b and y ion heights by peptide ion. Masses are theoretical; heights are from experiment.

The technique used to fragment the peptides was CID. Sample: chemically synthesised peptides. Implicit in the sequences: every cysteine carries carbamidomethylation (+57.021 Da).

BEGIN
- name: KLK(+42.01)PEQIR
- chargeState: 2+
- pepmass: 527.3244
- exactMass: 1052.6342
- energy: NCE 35
m/z	Intensität	Zuordnung
175.1190	40	y1
242.1863	40	b2
288.2030	10	y2
406.7349	150	y6(2+)
412.2918	240	b3
416.2616	60	y3
440.2686	10	b7(2+)
463.2769	100	y7(2+)
509.3446	110	b4
545.3042	20	y4
638.3872	40	b5
642.3569	999	y5
766.4457	20	b6
812.4625	310	y6
879.5298	60	b7
925.5466	230	y7
END

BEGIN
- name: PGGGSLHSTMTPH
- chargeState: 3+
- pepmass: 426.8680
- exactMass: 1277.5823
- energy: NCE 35
m/z	Intensität	Zuordnung
127.0684	10	y2(2+)
155.0815	90	b2
156.0768	260	y1
212.1030	40	b3
253.1295	330	y2
269.1244	90	b4
303.6534	659	b7(2+)
337.1523	40	y6(2+)
347.1694	390	b8(2+)
354.1772	360	y3
356.1565	70	b5
397.6932	120	b9(2+)
405.6818	290	y7(2+)
462.2238	20	y8(2+)
463.2134	70	b10(2+)
469.2405	190	b6
485.2177	100	y4
505.7398	100	y9(2+)
513.7373	220	b11(2+)
534.2505	749	y10(2+)
562.7613	410	y11(2+)
586.2654	220	y5
591.2720	999	y12(2+)
606.2994	60	b7
673.2974	519	y6
794.3792	10	b9
810.3563	40	y7
925.4196	10	b10
1026.4673	20	b11
END

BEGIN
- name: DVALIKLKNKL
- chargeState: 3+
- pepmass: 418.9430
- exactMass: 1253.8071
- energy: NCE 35
m/z	Intensität	Zuordnung
187.6235	160	y3(2+)
215.1026	70	b2
286.1397	20	b3
399.2238	10	b4
428.8026	50	y7(2+)
485.3446	130	y8(2+)
512.3079	40	b5
520.8632	999	y9(2+)
562.3635	10	b10(2+)
END

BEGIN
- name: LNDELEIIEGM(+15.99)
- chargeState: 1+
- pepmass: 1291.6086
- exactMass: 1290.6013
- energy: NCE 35
m/z	Intensität	Zuordnung
465.2014	30	y4
472.2038	70	b4
578.2854	140	y5
585.2878	70	b5
707.3280	110	y6
714.3304	350	b6
820.4121	60	y7
827.4146	999	b7
940.4986	719	b8
949.4547	30	y8
1064.4816	20	y9
1069.5411	739	b9
1126.5626	430	b10
1178.5245	20	y10
END

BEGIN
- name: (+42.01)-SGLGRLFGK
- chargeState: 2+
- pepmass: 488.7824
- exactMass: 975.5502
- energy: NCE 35
m/z	Intensität	Zuordnung
147.1128	40	y1
187.0713	40	b2
204.1343	220	y2
300.1554	60	b3
313.6847	10	b6(2+)
339.2083	100	y6(2+)
351.2027	180	y3
357.1768	20	b4
387.2189	30	b7(2+)
395.7503	230	y7(2+)
415.7296	60	b8(2+)
424.2610	999	y8(2+)
464.2867	190	y4
513.2780	160	b5
620.3879	90	y5
626.3621	240	b6
677.4093	819	y6
773.4304	599	b7
790.4934	40	y7
830.4519	400	b8
847.5148	110	y8
END

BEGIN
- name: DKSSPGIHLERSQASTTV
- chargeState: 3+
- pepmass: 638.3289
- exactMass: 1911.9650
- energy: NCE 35
m/z	Intensität	Zuordnung
209.6003	30	b4(2+)
219.1339	60	y2
244.1292	50	b2
320.1816	10	y3
331.1612	30	b3
407.2137	20	y4
411.7089	80	b8(2+)
418.1932	20	b4
468.2509	20	b9(2+)
478.2508	10	y5
532.7722	30	b10(2+)
546.2882	20	y10(2+)
572.2675	40	b6
606.3093	40	y6
610.8228	40	b11(2+)
614.8177	60	y11(2+)
654.3387	20	b12(2+)
685.3515	30	b7
693.3414	10	y7
699.8704	20	y13(2+)
718.3680	70	b13(2+)
748.3968	210	y14(2+)
753.8866	250	b14(2+)
791.9128	200	y15(2+)
797.4026	230	b15(2+)
822.4105	30	b8
835.4288	999	y16(2+)
847.9265	549	b16(2+)
849.4424	170	y8
898.4503	450	b17(2+)
899.4763	170	y17(2+)
978.4850	60	y9
1091.5691	50	y10
1228.6281	10	y11
END

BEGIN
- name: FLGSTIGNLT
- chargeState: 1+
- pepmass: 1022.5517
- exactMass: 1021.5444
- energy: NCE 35
m/z	Intensität	Zuordnung
318.1812	10	b3
506.2609	20	b5
517.2980	70	y5
618.3457	50	y6
619.3450	120	b6
676.3665	20	b7
705.3777	10	y7
762.3992	100	y8
790.4094	160	b8
875.4833	80	y9
903.4935	999	b9
END

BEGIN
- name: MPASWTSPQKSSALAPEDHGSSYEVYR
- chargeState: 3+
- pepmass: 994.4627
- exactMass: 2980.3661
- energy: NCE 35
m/z	Intensität	Zuordnung
300.1376	20	b3
338.1823	40	y2
387.1697	30	b4
408.6980	20	y6(2+)
437.2507	70	y3
452.2140	30	y7(2+)
549.2542	160	y9(2+)
566.2933	50	y4
573.2490	50	b5
601.2872	20	b11(2+)
606.7676	90	y10(2+)
644.8032	20	b12(2+)
671.2889	60	y11(2+)
674.2966	70	b6
680.3217	30	b13(2+)
719.8153	999	y12(2+)
729.3566	60	y5
736.8638	60	b14(2+)
755.3339	270	y13(2+)
761.3287	80	b7
772.3823	110	b15(2+)
811.8759	60	y14(2+)
816.3887	100	y6
820.9087	50	b16(2+)
847.3945	70	y15(2+)
858.3815	50	b8
885.4300	100	b17(2+)
890.9105	60	y16(2+)
903.4207	170	y7
934.4265	150	y17(2+)
942.9435	90	b18(2+)
960.4421	480	y8
986.4400	90	b9
1011.4729	110	b19(2+)
1039.9836	50	b20(2+)
1062.5033	20	y19(2+)
1083.4996	60	b21(2+)
1097.5011	340	y9
1111.0297	440	y20(2+)
1114.5350	60	b10
1127.0156	50	b22(2+)
1154.5457	350	y21(2+)
1201.5670	60	b11
1205.0695	440	y22(2+)
1208.5474	50	b23(2+)
1212.5280	180	y10
1273.0686	80	b24(2+)
1288.5990	90	b12
1298.1091	100	y23(2+)
1322.6028	90	b25(2+)
1341.5706	220	y11
1359.6361	80	b13
1377.1437	120	y25(2+)
1404.1345	60	b26(2+)
1425.6700	30	y26(2+)
1438.6233	799	y12
1472.7202	80	b14
1509.6605	120	y13
1543.7573	370	b15
1622.7445	30	y14
1693.7816	10	y15
1769.8527	30	b17
1867.8457	20	y17
1884.8796	40	b18
END